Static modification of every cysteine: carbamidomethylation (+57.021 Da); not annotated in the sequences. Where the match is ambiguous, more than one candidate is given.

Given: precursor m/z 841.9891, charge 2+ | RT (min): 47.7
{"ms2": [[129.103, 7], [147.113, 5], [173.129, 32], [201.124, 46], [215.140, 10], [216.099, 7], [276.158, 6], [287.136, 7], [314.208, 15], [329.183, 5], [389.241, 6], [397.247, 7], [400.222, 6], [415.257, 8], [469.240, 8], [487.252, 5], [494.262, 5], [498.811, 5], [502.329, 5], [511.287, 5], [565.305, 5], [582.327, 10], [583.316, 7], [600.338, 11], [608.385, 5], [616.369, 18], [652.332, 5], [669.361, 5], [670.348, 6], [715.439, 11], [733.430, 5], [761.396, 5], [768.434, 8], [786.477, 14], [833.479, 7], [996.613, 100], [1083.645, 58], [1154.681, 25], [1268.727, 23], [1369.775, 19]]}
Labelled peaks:
- y1, 147.113
- y2, 276.158
- y3, 389.241
- y4, 502.329
- y5, 616.369
- y6, 715.439
- y7, 786.477
- y9, 996.613
- y9^2+, 498.811
- y10, 1083.645
- y11, 1154.681
- y12, 1268.727
- y13, 1369.775
- b2, 201.124
- b3, 314.208
- b4, 415.257
- b6, 600.338
- y1-18, 129.103
- b4-18, 397.247
- b5-18, 511.287
- b6-18, 582.327
- b6-17, 583.316
- b7-18, 669.361
- b7-17, 670.348
- a2, 173.129
- prec-17^2+, 833.479
- int(LT), 215.140
- int(TN), 216.099
- int(TNA), 287.136
- int(LTN), 329.183
- int(LTNA), 400.222
Candidate sequences:
  SILTNASPLAVNLLEK [confident]
Monoisotopic mass: 1681.9614 Da; Precursor error: +1.3 ppm; From protein: Mitogen-activated protein kinase 12 (MAPK12, P53778); Position in protein: 275-290; Organism: Homo sapiens; Precursor neutral mass: 1681.964 Da; Stretches of unproven order: S1-I2, P8-L9

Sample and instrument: The sample analysed here came from Homo sapiens. The peptide ions were fragmented by HCD.